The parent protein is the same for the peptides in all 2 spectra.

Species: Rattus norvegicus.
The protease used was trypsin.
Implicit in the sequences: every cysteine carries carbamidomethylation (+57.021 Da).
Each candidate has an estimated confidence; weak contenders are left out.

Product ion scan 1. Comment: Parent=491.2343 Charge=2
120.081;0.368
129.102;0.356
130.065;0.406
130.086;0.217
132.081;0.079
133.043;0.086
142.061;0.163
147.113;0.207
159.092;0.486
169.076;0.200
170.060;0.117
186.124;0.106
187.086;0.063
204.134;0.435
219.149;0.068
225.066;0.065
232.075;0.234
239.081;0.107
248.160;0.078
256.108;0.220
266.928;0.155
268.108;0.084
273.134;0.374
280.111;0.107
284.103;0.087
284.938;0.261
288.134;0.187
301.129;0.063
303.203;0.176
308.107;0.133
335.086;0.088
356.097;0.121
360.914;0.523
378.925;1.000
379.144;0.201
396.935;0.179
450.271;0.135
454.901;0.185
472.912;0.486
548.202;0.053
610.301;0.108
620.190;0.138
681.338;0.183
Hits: {"NWACFVGK": 0.99}
Fragment annotation: 120.081 imm F, 129.102 y1-H2O, 130.086 y1-NH3, 133.043 imm C(cam), 147.113 y1, 159.092 imm W, 186.124 y2-H2O, 204.134 y2, 273.134 a2, 284.103 b2-NH3, 301.129 b2, 303.203 y3, 379.144 ACF internal, 450.271 y4, 610.301 y5, 681.338 y6

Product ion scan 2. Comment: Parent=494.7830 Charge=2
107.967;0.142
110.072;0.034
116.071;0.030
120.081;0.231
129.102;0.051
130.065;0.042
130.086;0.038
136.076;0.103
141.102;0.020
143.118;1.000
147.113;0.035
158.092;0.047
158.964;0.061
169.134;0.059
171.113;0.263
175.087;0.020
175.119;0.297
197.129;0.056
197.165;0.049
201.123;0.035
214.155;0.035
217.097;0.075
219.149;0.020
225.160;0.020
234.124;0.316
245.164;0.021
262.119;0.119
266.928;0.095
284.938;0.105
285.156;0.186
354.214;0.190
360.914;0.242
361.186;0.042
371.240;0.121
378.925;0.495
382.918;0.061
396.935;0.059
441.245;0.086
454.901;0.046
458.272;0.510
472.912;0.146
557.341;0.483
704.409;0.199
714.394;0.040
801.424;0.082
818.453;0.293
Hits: {"GINFVSPVR": 0.99}
Fragment annotation: 120.081 imm F, 143.118 a2, 158.092 y1-NH3, 169.134 PV-CO internal, 171.113 b2, 175.119 y1, 197.129 PV internal, 234.124 NF-CO internal, 262.119 NF internal, 285.156 b3, 354.214 y3-NH3, 361.186 NFV internal, 371.240 y3, 441.245 y4-NH3, 458.272 y4, 557.341 y5, 704.409 y6, 801.424 y7-NH3, 818.453 y7

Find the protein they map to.
Dipeptidyl peptidase 1 (Ctsc, P80067).

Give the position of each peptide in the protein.
NWACFVGK (133-140), GINFVSPVR (241-249).

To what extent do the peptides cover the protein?
They cover 17 of 462 residues (4%).